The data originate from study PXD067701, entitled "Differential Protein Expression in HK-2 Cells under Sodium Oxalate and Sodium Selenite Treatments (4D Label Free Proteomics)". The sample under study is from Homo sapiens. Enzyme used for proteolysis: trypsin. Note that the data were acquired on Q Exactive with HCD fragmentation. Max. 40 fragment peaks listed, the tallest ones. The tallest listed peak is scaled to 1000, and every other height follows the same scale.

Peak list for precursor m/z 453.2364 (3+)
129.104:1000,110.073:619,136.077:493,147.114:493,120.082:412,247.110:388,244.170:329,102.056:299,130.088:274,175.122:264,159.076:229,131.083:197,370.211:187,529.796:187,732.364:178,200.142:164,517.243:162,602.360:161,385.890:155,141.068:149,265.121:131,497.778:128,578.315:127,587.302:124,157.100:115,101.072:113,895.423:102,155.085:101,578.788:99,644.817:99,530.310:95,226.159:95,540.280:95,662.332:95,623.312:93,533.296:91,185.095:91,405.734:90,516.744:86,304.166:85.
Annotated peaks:
a1 102.056
Imm-H 110.073
y1-H2O 129.104
y1-NH3 130.088
Imm-Y 136.077
y1 147.114
a2 265.121
y7++ 370.211
y8++ 405.734
y10++ 497.778
y11++ 533.296
y6 602.360
Proposed peptide: EYASPAHAVDAVK
How sure: secure
Alternatives: -
Mods: none
Molecular formula: C60H92N16O20
Backbone bonds with an ion: 6 of 12
Source protein: Eukaryotic translation initiation factor 3 subunit B (EIF3B, P55884)
Protein positions: 236-248
Organism: Homo sapiens
Cleavage: one end was not made by the enzyme